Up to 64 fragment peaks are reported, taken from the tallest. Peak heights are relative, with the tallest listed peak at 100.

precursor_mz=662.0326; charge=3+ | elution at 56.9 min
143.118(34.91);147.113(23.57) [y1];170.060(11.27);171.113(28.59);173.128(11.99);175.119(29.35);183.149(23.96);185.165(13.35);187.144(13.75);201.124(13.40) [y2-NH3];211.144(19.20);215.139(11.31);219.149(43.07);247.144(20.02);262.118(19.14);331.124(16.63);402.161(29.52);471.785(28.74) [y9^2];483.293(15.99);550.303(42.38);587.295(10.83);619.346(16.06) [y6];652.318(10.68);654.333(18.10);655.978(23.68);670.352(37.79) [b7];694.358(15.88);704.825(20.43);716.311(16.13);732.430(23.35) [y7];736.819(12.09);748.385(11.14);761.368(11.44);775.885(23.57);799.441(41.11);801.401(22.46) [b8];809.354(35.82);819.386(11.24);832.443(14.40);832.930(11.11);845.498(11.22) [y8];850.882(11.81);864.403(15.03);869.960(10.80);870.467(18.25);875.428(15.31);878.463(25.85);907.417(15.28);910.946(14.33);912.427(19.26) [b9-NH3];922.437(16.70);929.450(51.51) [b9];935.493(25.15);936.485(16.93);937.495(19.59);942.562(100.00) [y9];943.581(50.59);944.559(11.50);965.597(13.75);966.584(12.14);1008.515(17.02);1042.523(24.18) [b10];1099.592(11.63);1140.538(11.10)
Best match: KQGGLGEMQIPLLADKSAK, 90%
Modified residues: none; Elemental formula: C86H150N24O27S; Calculated mass: 1983.0823 Da; Share of listed intensity explained: 27%; Cleavages seen: 8 of 18; Organism: Nasonia vitripennis; Order not shown by the fragments: K1-E7, A14-A18

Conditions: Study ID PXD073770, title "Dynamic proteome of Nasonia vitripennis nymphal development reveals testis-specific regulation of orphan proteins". The sample analysed here came from Nasonia vitripennis. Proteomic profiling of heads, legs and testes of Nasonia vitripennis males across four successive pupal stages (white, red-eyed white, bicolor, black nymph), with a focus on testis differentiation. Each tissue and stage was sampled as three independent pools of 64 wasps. Digestion was done with trypsin. Mass spectrometer used: Q Exactive HF.